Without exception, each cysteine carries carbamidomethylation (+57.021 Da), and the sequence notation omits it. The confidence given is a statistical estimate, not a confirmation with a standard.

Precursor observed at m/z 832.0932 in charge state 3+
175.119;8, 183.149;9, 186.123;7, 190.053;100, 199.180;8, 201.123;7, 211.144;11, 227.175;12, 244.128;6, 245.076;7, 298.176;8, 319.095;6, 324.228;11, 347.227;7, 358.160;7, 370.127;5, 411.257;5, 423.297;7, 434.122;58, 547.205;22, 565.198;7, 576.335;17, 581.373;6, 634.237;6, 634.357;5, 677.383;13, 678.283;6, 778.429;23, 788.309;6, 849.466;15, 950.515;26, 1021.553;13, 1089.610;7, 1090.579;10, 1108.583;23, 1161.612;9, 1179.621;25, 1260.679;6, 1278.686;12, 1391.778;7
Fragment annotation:
347.227,y3
576.335,y6
677.383,y7
778.429,y8
849.466,y9
950.515,y10
1021.553,y11
1108.583,y12
1179.621,y13
1278.686,y14
1391.778,y15
190.053,b1
319.095,b2
434.122,b3
547.205,b4
634.237,b5
201.123,y4-NH3++
1090.579,y12-H2O
1161.612,y13-H2O
1260.679,y14-H2O
370.127,b3-CH4SO
788.309,b7-H2O
183.149,int. PI-CO
199.180,int. IL-CO
211.144,int. PI
227.175,int. IL
244.128,int. ATA
245.076,int. ED
298.176,int. SPI
324.228,int. PIL
358.160,int. EDL
411.257,int. SPIL
423.297,int. PILV
Plausible peptides:
* [Acetyl]-M[Oxidation]EDLSTASPILVASATATTGTATVK (99%)
Chemical formula: C105H180N26O41S | Calculated monoisotopic mass: 2493.2520 Da | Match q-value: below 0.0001 | Protein: NmrA-like domain-containing protein (PTTT1_LOCUS7629, A0A8J9S3J2) | Position in protein: 1-25 | Organism: Phaeodactylum tricornutum | Observed mass: 2493.258 Da | Residues whose order the peaks leave open: T6-I10, G20-A22, T23-K25

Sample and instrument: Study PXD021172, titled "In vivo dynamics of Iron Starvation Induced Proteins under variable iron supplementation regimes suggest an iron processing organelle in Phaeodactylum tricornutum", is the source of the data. The sample analysed here came from Phaeodactylum tricornutum. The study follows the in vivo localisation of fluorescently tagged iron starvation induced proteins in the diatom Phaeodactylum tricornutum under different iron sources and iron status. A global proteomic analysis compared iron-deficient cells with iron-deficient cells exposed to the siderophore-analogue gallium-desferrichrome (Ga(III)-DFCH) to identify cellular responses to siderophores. The sample: material: cells. Digestion was done with trypsin. MS/MS acquired on Q Exactive Plus.